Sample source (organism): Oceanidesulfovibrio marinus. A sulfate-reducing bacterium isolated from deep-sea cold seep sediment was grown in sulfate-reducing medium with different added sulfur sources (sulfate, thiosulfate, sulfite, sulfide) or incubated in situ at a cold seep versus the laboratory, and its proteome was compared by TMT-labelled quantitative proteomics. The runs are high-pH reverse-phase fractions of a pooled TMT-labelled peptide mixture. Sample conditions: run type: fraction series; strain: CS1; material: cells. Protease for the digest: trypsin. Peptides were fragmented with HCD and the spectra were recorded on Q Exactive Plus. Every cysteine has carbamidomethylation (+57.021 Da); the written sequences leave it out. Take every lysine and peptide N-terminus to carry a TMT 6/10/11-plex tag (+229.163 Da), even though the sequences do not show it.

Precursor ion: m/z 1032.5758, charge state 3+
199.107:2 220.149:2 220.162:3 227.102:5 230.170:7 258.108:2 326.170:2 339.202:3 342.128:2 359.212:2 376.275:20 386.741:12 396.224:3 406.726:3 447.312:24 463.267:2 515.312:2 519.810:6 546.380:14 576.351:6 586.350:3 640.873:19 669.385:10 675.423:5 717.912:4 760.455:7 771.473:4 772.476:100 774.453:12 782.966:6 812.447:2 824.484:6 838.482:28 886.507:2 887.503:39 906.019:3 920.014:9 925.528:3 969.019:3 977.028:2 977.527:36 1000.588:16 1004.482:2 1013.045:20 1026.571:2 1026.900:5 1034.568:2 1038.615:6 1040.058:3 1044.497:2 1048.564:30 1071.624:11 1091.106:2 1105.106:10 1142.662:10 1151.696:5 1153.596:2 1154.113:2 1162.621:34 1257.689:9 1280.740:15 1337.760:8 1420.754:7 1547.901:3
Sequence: ERAPELLLEGPLQYDAAIDPEVAK
Certainty: high, 99%
Matched intensity: 93%; Bond coverage: 22 of 23; Observed mass: 3094.706 Da; Order not fixed by the main ion series: P4-E5
Annotation: int(PE-28) at 199.107; int(PE) at 227.102; intact tag at 230.170; int(DAA) at 258.108; int(IDP) at 326.170; int(PLQ) at 339.202; int(DPE) at 342.128; b1 at 359.212; y1 at 376.275; y5^2 at 386.741; int(GPLQ) at 396.224; b5^2 at 406.726; y2 at 447.312; b6^2 at 463.267; b2 at 515.312; b7^2 at 519.810; y3 at 546.380; b8^2 at 576.351; b3 at 586.350; b9^2 at 640.873; b10^2 at 669.385; y4 at 675.423; b11^2 at 717.912; y5 at 772.476; b12^2 at 774.453; b5 at 812.447; b13^2 at 838.482; y6 at 887.503; b14^2 at 920.014; b6 at 925.528; b15-17^2 at 969.019; b15^2 at 977.527; y7 at 1000.588; b16^2 at 1013.045; parent-18^3 at 1026.571; parent-17^3 at 1026.900; b7 at 1038.615; b17-17^2 at 1040.058; b17^2 at 1048.564; y8 at 1071.624; b18^2 at 1105.106; y9 at 1142.662; b8 at 1151.696; b19-17^2 at 1154.113; b19^2 at 1162.621; y10 at 1257.689; b9 at 1280.740; b10 at 1337.760; y11 at 1420.754; b12 at 1547.901